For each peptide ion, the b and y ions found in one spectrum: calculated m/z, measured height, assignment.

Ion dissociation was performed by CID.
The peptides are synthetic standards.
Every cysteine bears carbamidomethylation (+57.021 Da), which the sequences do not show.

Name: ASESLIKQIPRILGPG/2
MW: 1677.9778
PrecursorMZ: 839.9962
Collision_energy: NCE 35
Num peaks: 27
488.235 9 b5
539.840 4 y10 2+
596.382 5 y11 2+
601.319 9 b6
612.383 10 y6
652.924 3 y12 2+
668.901 9 b12 2+
696.440 19 y13 2+
709.436 100 y7
725.443 30 b13 2+
729.414 4 b7
753.954 17 b14 2+
760.962 4 y14 2+
802.480 3 b15 2+
804.478 3 y15 2+
822.520 48 y8
857.473 17 b8
950.578 62 y9
970.557 36 b9
1067.609 2 b10
1078.673 62 y10
1191.757 21 y11
1223.711 2 b11
1304.841 2 y12
1336.795 3 b12
1449.879 3 b13
1506.900 3 b14

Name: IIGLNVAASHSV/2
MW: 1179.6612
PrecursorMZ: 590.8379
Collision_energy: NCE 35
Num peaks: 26
205.118 3 y2
227.175 14 b2
284.197 11 b3
286.145 2 y6 2+
342.177 5 y3
397.281 10 b4
429.209 13 y4
449.243 1 y9 2+
477.754 6 y10 2+
488.782 9 b10 2+
500.246 19 y5
511.324 9 b5
532.298 40 b11 2+
534.296 22 y11 2+
571.283 46 y6
610.392 13 b6
670.352 11 y7
681.429 11 b7
752.466 6 b8
784.395 39 y8
839.499 3 b9
897.479 5 y9
954.500 100 y10
976.557 6 b10
1063.589 2 b11
1067.584 2 y11

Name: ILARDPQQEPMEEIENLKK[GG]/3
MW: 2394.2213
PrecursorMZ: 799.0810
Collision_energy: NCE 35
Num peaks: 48
251.671 1 y3 2+
261.156 14 y1
285.174 1 b5 2+
298.213 8 b3
333.700 2 b6 2+
373.214 6 y5 2+
389.251 16 y2
397.730 1 b7 2+
429.756 2 y6 2+
454.314 10 b4
461.759 14 b8 2+
494.277 3 y7 2+
502.335 14 y3
526.280 31 b9 2+
558.798 3 y8 2+
569.341 33 b5
574.807 9 b10 2+
616.378 38 y4
624.319 8 y9 2+
640.327 14 b11 2+
666.393 8 b6
672.845 100 y10 2+
704.848 33 b12 2+
737.366 12 y11 2+
745.420 100 y5
769.369 40 b13 2+
801.396 1 y12 2+
825.911 28 b14 2+
858.504 32 y6
890.433 29 b15 2+
913.951 15 y14 2+
922.510 22 b8
947.454 10 b16 2+
971.465 4 y15 2+
987.547 24 y7
1003.996 12 b17 2+
1049.515 5 y16 2+
1051.553 72 b9
1068.044 25 b18 2+
1085.034 31 y17 2+
1116.589 15 y8
1141.576 4 y18 2+
1148.606 1 b10
1247.630 4 y9
1279.646 5 b11
1344.683 32 y10
1408.689 3 b12
1473.725 4 y11

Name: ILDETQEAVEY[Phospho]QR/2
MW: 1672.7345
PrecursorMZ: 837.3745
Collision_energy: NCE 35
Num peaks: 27
303.178 12 y2
342.202 13 b3
423.181 1 y6 2+
471.245 7 b4
487.703 4 y7 2+
546.207 72 y3
551.732 4 y8 2+
572.293 6 b5
602.256 23 y9 2+
666.777 7 y10 2+
675.250 100 y4
700.351 18 b6
724.290 39 y11 2+
774.318 96 y5
780.833 26 y12 2+
829.394 87 b7
845.355 40 y6
900.431 32 b8
974.398 38 y7
999.499 50 b9
1102.456 7 y8
1128.542 38 b10
1203.504 23 y9
1332.547 9 y10
1371.572 8 b11
1447.574 10 y11
1499.630 12 b12

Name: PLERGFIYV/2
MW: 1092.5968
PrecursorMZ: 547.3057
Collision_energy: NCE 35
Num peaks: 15
211.144 2 b2
277.158 4 b5 2+
281.150 43 y2
340.187 2 b3
350.692 5 b6 2+
394.234 2 y3
407.235 20 b7 2+
488.766 92 b8 2+
496.288 5 b4
700.378 13 b6
754.425 3 y6
813.462 100 b7
883.467 10 y7
976.525 17 b8
996.551 2 y8

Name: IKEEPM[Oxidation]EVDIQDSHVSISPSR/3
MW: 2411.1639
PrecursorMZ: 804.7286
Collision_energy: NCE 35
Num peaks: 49
242.186 5 b2
359.204 9 y3
371.229 8 b3
372.683 2 b6 2+
437.205 2 b7 2+
441.743 7 y8 2+
446.236 32 y4
485.259 19 y9 2+
500.271 15 b4
542.773 4 y10 2+
544.252 2 b9 2+
559.320 14 y5
597.324 3 b5
600.794 1 b10 2+
606.802 2 y11 2+
646.352 88 y6
663.344 39 y12 2+
664.824 8 b11 2+
720.857 9 y13 2+
722.337 4 b12 2+
744.360 4 b6
745.420 45 y7
765.853 4 b13 2+
770.392 13 y14 2+
834.913 21 y15 2+
873.402 4 b7
882.479 9 y8
883.917 41 b15 2+
908.431 4 y16 2+
927.433 2 b16 2+
956.957 100 y17 2+
969.511 14 y9
972.471 11 b8
983.975 13 b17 2+
1021.478 14 y18 2+
1027.491 7 b18 2+
1084.538 11 y10
1086.000 43 y19 2+
1087.498 25 b9
1119.533 3 b20 2+
1150.047 3 y20 2+
1200.582 3 b10
1212.597 6 y11
1325.681 6 y12
1328.640 2 b11
1440.708 5 y13
1443.667 9 b12
1530.699 4 b13
1539.776 2 y14

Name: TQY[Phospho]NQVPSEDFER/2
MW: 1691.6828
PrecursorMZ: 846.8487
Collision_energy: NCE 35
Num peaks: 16
451.230 2 y3
473.143 2 b3
489.730 1 y8 2+
566.257 3 y4
587.186 2 b4
695.299 1 y5
715.245 7 b5
782.332 3 y6
796.325 9 y12 2+
814.313 40 b6
879.384 100 y7
978.453 10 y8
1106.511 2 y9
1127.441 1 b9
1220.554 3 y10
1463.584 4 y11

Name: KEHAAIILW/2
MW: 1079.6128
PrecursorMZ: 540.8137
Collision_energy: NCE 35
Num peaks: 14
205.097 36 y1
258.145 1 b2
318.181 38 y2
382.227 15 b7 2+
395.204 4 b3
431.265 12 y3
438.769 100 b8 2+
466.241 5 b4
615.386 2 y5
650.362 28 b6
686.424 1 y6
763.446 58 b7
823.482 3 y7
876.530 78 b8

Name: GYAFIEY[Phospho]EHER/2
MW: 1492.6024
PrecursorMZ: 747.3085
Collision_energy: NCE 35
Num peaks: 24
221.092 5 b2
292.129 23 b3
304.162 9 y2
407.150 1 y5 2+
439.198 16 b4
441.220 11 y3
471.671 4 y6 2+
528.213 17 y7 2+
552.282 10 b5
570.263 16 y4
601.748 59 y8 2+
637.266 55 y9 2+
660.253 2 b10 2+
681.324 8 b6
718.798 11 y10 2+
813.293 48 y5
924.354 37 b7
942.335 100 y6
1053.396 4 b8
1055.419 82 y7
1190.455 11 b9
1202.488 16 y8
1273.525 5 y9
1319.498 9 b10

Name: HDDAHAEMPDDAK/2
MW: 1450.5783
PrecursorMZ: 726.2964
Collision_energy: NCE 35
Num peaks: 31
218.150 12 y2
253.093 14 b2
333.177 16 y3
368.120 17 b3
388.652 2 b7 2+
439.157 18 b4
448.204 4 y4
454.172 2 b8 2+
507.221 5 y9 2+
542.740 6 y10 2+
545.257 78 y5
560.212 3 b10 2+
576.216 34 b5
600.253 12 y11 2+
617.725 26 b11 2+
647.253 31 b6
653.244 26 b12 2+
657.767 45 y12 2+
676.297 56 y6
776.296 60 b7
805.340 31 y7
876.377 57 y8
907.336 100 b8
1004.389 3 b9
1013.436 44 y9
1084.473 37 y10
1119.416 35 b10
1199.500 48 y11
1234.443 88 b11
1305.480 16 b12
1314.527 13 y12

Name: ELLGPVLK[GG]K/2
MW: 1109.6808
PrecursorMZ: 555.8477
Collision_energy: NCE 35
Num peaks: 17
243.134 28 b2
349.732 27 y5 2+
356.218 14 b3
378.242 15 y6 2+
389.251 27 y2
413.239 13 b4
434.784 67 y7 2+
482.795 2 b8 2+
491.326 8 y8 2+
502.335 32 y3
601.403 4 y4
609.361 6 b6
698.456 81 y5
722.445 9 b7
755.477 100 y6
868.561 30 y7
964.583 1 b8